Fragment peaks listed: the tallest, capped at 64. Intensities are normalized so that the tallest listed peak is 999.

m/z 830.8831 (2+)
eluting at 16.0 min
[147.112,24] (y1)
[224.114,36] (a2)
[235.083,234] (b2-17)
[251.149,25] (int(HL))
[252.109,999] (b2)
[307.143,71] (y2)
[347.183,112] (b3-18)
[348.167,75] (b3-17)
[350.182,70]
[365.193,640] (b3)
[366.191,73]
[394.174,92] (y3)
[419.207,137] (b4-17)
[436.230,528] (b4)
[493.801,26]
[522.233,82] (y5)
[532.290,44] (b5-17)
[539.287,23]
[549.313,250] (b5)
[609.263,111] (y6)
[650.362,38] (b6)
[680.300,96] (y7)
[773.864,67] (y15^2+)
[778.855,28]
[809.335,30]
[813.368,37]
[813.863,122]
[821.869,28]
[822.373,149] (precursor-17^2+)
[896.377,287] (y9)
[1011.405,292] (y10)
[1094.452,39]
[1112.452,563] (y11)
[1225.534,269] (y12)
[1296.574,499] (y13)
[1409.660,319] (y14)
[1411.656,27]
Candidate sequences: {"NHLAITN[Deamidated]SEASGASC[Carbamidomethyl]K": "almost certain"}
Elemental formula: C66H109N21O27S
Explained intensity: 92%
Cleavages seen: 13 of 15
Protein match: Uncharacterized protein (NEZAVI_LOCUS12840, A0A9P0HLX6)
Position in protein: 113-128
Protein's organism: Nezara viridula
Precursor neutral mass: 1659.752 Da

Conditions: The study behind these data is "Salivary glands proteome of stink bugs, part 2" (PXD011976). Sampled organism(s): Nezara viridula. Sample conditions: material: salivary glands; sex and stage: mature female; extract: soluble protein extract, trypsin digest. The proteins underwent trypsin digestion. For these measurements the instrument was Q Exactive Plus.